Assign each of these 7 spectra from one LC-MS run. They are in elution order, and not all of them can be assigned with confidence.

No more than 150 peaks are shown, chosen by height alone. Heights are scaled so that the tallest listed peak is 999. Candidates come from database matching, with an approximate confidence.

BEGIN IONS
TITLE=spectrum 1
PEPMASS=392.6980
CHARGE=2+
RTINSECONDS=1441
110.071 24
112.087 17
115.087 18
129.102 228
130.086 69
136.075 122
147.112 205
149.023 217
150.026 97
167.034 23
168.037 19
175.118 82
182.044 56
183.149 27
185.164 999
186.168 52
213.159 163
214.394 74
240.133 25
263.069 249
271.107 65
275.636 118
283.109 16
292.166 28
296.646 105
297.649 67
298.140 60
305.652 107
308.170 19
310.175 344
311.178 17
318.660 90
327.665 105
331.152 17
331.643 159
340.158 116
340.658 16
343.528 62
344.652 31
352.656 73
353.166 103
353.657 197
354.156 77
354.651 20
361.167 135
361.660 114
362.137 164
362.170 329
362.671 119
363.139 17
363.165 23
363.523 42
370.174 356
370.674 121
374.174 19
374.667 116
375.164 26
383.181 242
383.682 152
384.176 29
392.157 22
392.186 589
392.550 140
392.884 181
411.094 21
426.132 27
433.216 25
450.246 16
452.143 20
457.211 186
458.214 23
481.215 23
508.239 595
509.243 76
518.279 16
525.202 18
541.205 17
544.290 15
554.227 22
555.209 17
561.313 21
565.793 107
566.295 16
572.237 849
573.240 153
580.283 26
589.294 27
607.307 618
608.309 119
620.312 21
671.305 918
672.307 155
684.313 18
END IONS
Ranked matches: unknown

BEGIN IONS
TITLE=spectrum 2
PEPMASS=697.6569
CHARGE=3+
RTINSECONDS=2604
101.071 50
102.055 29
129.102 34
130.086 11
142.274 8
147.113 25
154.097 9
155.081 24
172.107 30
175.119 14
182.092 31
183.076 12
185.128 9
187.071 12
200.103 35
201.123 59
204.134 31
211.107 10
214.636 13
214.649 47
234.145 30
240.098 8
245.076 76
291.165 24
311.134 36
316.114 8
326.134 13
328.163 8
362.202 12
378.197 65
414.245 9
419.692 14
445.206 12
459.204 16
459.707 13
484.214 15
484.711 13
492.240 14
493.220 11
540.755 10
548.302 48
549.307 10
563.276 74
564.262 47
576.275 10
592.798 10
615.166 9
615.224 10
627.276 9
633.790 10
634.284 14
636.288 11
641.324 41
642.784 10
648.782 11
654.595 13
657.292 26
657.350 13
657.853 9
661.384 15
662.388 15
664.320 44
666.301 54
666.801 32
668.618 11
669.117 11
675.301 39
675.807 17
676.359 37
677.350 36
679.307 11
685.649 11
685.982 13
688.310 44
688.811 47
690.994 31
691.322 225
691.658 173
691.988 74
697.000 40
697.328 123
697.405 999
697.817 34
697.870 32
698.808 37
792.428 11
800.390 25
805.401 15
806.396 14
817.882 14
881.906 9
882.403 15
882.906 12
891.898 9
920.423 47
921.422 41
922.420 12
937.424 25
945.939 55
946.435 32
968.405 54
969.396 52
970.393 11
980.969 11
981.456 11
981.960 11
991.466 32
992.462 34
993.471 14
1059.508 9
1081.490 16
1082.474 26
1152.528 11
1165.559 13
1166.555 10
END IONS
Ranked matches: no peptide assigned

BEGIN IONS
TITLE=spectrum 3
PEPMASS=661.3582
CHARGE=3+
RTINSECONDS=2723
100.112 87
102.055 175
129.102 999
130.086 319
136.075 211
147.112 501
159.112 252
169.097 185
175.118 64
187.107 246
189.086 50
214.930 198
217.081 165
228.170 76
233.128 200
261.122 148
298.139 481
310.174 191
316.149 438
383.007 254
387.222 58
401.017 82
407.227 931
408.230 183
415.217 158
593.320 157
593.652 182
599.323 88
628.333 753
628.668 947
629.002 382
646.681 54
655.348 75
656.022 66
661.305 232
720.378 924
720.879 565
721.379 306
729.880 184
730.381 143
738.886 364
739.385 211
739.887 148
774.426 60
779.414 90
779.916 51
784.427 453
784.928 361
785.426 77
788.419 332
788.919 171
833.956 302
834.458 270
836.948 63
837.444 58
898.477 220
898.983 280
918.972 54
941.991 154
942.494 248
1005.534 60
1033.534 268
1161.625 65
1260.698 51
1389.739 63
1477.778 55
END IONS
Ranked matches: unknown

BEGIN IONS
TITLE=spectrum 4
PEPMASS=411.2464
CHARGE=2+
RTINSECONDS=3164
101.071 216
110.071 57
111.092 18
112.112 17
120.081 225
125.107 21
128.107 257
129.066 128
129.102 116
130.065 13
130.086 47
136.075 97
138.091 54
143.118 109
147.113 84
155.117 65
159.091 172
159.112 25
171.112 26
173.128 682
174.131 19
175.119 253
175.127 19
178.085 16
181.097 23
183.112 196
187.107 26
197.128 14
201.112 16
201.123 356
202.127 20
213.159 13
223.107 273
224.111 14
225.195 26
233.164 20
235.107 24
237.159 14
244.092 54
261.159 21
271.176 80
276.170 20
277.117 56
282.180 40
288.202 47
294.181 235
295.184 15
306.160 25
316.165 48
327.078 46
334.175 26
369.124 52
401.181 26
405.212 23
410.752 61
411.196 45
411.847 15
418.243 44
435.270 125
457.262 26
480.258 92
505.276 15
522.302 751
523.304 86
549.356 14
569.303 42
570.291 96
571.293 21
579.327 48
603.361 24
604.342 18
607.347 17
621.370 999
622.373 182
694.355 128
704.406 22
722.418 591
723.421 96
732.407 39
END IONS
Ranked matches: {"VTVSFIR": 0.98}
Matched intensity: 62%
Identified fragments:
m/z 621.370: y5
m/z 522.302: y4
m/z 173.128: a2
m/z 722.418: y6
m/z 201.123: b2
m/z 175.119: y1
m/z 120.081: Imm-F
m/z 183.112: b2-H2O
m/z 622.373: y5 iso1
m/z 435.270: y3
m/z 723.421: y6 iso1
m/z 523.304: y4 iso1
m/z 271.176: y2-NH3
m/z 316.165: int(VSF-H2O)
m/z 288.202: y2
m/z 418.243: y3-NH3
m/z 282.180: b3-H2O
m/z 334.175: int(VSF)
m/z 187.107: int(VS)
m/z 159.112: int(VS-CO)
m/z 235.107: int(SF)
m/z 603.361: y5-H2O
m/z 704.406: y6-H2O
m/z 261.159: int(FI)
m/z 233.164: int(FI-CO)
m/z 202.127: b2 iso1
m/z 174.131: a2 iso1
m/z 604.342: y5-NH3
m/z 505.276: y4-NH3

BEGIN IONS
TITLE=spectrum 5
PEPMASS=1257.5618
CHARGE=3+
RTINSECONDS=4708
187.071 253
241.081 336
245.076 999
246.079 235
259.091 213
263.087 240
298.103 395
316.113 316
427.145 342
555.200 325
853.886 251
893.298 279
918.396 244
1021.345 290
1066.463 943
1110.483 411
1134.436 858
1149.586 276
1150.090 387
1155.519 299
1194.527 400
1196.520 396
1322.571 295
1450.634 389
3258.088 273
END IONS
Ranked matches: no reliable match

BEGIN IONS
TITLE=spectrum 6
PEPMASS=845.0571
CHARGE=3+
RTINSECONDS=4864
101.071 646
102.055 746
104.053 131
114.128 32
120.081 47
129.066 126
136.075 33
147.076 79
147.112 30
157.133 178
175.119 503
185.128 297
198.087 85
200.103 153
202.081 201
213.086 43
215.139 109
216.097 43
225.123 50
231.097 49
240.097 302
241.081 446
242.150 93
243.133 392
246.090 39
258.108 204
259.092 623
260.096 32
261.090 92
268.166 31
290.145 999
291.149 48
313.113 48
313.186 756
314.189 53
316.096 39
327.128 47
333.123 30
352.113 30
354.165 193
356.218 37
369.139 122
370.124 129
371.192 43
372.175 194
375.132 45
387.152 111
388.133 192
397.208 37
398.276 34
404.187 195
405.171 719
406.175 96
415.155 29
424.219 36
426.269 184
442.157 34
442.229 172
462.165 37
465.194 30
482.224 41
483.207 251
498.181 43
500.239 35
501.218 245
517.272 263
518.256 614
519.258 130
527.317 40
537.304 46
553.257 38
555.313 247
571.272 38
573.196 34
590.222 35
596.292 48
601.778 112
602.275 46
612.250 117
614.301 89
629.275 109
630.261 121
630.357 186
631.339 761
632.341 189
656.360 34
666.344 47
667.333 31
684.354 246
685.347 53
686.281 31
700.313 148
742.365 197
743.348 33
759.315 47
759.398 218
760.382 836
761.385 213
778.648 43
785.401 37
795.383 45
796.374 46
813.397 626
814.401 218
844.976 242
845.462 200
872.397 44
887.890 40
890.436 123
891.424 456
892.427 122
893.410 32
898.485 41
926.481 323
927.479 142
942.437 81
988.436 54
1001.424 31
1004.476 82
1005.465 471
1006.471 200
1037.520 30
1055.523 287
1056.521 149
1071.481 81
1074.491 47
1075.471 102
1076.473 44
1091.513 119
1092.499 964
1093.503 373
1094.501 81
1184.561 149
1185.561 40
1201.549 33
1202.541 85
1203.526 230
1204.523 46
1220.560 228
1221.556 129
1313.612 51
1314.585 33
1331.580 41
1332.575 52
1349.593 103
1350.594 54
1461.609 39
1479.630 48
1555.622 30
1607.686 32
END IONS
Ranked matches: unknown

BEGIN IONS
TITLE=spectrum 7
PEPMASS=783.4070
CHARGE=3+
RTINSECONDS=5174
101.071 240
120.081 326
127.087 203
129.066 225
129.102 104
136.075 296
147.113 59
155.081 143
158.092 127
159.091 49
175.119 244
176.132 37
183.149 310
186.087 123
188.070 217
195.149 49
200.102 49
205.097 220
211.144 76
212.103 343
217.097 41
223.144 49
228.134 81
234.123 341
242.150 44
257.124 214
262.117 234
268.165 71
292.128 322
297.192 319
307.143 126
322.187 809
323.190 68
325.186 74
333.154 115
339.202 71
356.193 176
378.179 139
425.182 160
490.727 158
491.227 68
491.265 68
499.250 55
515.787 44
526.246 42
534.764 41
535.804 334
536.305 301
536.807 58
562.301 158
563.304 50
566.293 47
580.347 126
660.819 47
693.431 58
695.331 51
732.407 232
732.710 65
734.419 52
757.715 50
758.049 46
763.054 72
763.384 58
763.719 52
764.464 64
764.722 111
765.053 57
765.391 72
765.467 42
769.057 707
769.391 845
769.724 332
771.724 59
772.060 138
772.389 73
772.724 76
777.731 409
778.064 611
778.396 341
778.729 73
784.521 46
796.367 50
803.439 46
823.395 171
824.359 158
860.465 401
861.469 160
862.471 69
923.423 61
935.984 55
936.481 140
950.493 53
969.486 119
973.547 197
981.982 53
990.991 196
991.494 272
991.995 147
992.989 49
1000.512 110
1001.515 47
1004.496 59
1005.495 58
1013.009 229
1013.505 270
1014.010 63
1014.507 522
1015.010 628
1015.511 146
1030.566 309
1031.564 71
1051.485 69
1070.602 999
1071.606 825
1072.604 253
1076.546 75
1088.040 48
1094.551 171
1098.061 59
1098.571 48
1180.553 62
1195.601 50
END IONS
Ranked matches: none found
Several fragments fit a peptide of similar m/z: NAFAC[Carbamidomethyl]FDEEATGTIQEDYLR [z=3] - y1 175.119, b2 186.087, b3 333.154, y4 566.293, y5 695.331, y6 823.395, y7 936.481, y9 1094.551, y10 1195.601

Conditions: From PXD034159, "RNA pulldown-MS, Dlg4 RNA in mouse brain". Species of origin: Mus musculus. Recorded for this sample: material: brain lysate; extract: RNA pulldown eluate (biotin elution). Proteins were digested with trypsin. MS/MS acquired on Q Exactive HF.